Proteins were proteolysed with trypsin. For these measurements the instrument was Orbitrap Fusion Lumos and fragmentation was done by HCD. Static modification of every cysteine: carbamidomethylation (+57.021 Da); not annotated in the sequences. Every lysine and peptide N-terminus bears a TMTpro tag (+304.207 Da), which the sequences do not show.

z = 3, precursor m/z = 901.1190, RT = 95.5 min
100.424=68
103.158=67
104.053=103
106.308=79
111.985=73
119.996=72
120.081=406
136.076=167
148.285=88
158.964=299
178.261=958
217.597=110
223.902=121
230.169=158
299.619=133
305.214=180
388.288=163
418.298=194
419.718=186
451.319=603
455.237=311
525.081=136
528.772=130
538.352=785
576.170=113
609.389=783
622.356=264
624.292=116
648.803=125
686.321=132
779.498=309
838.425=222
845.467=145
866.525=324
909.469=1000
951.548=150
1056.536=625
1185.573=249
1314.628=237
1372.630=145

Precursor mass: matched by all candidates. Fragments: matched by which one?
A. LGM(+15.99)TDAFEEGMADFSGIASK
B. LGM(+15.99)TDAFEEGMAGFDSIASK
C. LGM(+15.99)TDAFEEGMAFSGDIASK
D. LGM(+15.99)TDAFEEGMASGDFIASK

A

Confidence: 0.99
Annotation: 104.053: M immonium | 120.081: F immonium | 305.214: intact tag | 418.298: b(1) | 451.319: y(1) | 538.352: y(2) | 609.389: y(3) | 622.356: b(3) | 779.498: y(5) | 838.425: b(5) | 845.467: b(6)-CH4SO | 866.525: y(6) | 909.469: b(6) | 1056.536: b(7) | 1185.573: b(8) | 1314.628: b(9)